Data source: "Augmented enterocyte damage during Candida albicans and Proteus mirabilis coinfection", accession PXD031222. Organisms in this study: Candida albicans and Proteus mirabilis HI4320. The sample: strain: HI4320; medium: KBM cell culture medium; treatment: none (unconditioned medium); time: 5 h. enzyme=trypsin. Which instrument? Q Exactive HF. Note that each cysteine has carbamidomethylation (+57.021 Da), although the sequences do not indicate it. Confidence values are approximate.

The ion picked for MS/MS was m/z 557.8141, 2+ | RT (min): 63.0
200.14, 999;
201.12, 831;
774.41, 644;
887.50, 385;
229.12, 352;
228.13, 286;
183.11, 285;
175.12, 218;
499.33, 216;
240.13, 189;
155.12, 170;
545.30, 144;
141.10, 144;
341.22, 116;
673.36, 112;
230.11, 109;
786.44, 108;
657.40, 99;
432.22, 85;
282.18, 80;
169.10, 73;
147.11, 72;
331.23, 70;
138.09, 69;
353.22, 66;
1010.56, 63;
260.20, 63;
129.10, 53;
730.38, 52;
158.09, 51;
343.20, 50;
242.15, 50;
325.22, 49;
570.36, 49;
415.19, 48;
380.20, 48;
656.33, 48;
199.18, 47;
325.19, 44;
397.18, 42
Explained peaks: 175.12 y1 | 432.22 y3 | 545.30 y4 | 673.36 y5 | 774.41 y6 | 887.50 y7 | 228.13 b2 | 341.22 b3 | 158.09 y1-NH3 | 415.19 y3-NH3 | 656.33 y5-NH3 | 200.14 a2 | 230.11 internal TQ | 242.15 internal QL | 325.19 internal ITQ-H2O | 343.20 internal ITQ
Peptide candidates:
* NLITQLQER	99%
Share of listed intensity explained: 51%
Protein's organism: Proteus mirabilis
Neutral mass: 1113.614 Da
Likely also present: DLVESAPAALK, 2+, precursor 557.31. Ions: 147.11 y1 | 229.12 b2 | 260.20 y2 | 331.23 y3 | 499.33 y5 | 570.36 y6 | 657.40 y7 | 786.44 y8